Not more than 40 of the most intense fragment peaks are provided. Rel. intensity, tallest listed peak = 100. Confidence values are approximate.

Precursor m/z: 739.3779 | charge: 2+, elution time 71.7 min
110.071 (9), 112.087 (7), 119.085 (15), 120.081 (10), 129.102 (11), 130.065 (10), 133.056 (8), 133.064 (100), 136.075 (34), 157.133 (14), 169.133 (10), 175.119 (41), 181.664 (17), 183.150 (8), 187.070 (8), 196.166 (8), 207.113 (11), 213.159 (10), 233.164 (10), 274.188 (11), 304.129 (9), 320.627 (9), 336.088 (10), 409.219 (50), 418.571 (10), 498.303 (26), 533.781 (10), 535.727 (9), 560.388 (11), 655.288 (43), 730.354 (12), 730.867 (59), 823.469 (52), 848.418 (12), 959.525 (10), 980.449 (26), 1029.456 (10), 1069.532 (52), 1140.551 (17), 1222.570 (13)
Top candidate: RVIEPIDMDAYR
Probability: 99%
Other candidates: none
Molecular formula: C64H104N18O20S
Precursor error: +1.2 ppm
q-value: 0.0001
Observed mass: 1476.741 Da
Residues whose order the peaks leave open: R1-V2, I3-E4, P5-D7, M8-D9, A10-Y11
Assigned peaks: 175.12 is y1 +R; 409.22 is y3 +AY; 655.29 is y5 +MD; 980.45 is y8 +PID; 1222.57 is y10 +IE; 498.30 is b4; 823.47 is b7 +PID; 1069.53 is b9 +MD; 730.87 is parent-NH3++; 187.07 is internal DA; 213.16 is internal VI; 112.09 is imm. R-NH3; 136.08 is imm. Y

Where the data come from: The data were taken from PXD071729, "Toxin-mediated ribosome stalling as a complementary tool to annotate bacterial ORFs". This sample is of Mycobacterium tuberculosis H37Rv origin. Proteins were digested with trypsin. Spectra from Orbitrap Eclipse.